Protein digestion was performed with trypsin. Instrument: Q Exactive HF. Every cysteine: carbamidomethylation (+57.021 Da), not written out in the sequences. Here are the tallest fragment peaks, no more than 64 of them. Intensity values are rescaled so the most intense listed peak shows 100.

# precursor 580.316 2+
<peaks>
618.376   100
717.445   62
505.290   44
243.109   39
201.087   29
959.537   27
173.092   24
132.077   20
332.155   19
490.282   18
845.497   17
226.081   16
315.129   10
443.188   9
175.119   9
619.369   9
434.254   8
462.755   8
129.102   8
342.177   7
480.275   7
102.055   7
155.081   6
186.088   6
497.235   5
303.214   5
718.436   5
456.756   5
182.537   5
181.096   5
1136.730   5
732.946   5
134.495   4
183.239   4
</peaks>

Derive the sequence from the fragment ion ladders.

Charge 2+ and m/z 580.316 put the neutral mass of the precursor at 1158.617 Da.

For the y series, read from the C-terminus and start from water plus a proton (19.018):
y2 303.214: +284.196 = a gap (could be K + R, in either order)
y3 434.254: +131.040 = M
y4 505.290: +71.036 = A
y5 618.376: +113.086 = L/I
y6 717.445: +99.069 = V
y7 845.497: +128.052 = Q
y8 959.537: +114.040 = N
From: last y ion; to: whole peptide (MH+); difference: 200.09 = a gap (could be A + E, in either order)

The b-ion series, read from the N-terminus, with a start of 1.007 (one proton):
b2 201.087: +200.080 = a gap (could be A + E, in either order)
b3 315.129: +114.042 = N
b4 443.188: +128.059 = Q

Together the steps give (200.080 Da)NQVLAM(284.196 Da), with each open stretch written as its mass. L stands for leucine or isoleucine, which have the same mass.

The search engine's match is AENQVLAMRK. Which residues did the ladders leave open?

200.080 = AE (calculated 200.080)
284.196 = RK (calculated 284.196)
Peptide mass: 1158.618 Da (calculated).

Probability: 0.99
Ions assigned: Imm-E = 102.055, y1-H2O = 129.102, a2 = 173.092, b2 = 201.087, NQ internal = 243.109, y2 = 303.214, b3 = 315.129, NQV internal = 342.177, y3 = 434.254, b4 = 443.188, y8(2+) = 480.275, y4 = 505.290, y5 = 618.376, y6 = 717.445, y7 = 845.497, y8 = 959.537